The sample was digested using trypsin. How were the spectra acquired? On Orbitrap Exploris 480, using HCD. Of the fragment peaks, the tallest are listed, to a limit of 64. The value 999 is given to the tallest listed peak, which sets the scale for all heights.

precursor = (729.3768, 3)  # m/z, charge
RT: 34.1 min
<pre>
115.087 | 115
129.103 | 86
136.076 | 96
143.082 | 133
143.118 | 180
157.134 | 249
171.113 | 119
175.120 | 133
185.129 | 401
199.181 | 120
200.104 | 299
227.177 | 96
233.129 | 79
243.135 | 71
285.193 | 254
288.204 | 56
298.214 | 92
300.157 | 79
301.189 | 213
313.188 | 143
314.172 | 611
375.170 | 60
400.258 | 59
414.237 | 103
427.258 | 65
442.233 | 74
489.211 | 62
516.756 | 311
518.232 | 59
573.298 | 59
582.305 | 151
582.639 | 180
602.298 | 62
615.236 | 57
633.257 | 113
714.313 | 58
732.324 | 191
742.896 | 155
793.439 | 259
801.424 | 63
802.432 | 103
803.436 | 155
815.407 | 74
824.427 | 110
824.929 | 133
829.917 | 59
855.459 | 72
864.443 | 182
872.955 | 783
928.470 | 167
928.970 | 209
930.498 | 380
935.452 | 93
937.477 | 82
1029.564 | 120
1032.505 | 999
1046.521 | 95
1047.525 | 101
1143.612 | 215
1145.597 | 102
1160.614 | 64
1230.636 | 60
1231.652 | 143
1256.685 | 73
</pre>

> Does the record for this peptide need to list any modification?
No modification to report.

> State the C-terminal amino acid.
Residue: arginine (R).

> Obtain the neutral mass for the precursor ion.
By the relation M = (m/z − 1.00728) × 3, M is 2185.109 Da.

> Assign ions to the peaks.
175.120 -> y1 +R, 793.439 -> y6, 930.498 -> y7 +H, 1029.564 -> y8 +V, 1143.612 -> y9 +N, 1256.685 -> y10 +L, 742.896 -> y12^2+ +NN, 824.427 -> y13^2+ +Y, 872.955 -> y14^2+ +P, 937.477 -> y15^2+ +E, 143.082 -> b2 +AA, 200.104 -> b3 +G, 313.188 -> b4 +L, 442.233 -> b5 +E, 864.443 -> y14-17^2+, 928.470 -> y15-18^2+, 928.970 -> y15-17^2+, 115.087 -> a2, 285.193 -> a4, 414.237 -> a5, 300.157 -> int. GLE, 375.170 -> int. PYN, 489.211 -> int. PYNN, 602.298 -> int. PYNNL, 136.076 -> Y immonium, 824.929 -> y13^2+ isotope

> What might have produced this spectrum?
AAGLEPYNNLNVHGYWLVR
ID confidence: 0.99
Apparently also in the isolation window: ALELPGFTDDVPGK [z=2] - 185.129 -> b2, 301.189 -> y3, 314.172 -> b3, 400.258 -> y4, 427.258 -> b4, 935.452 -> y9, 1032.505 -> y10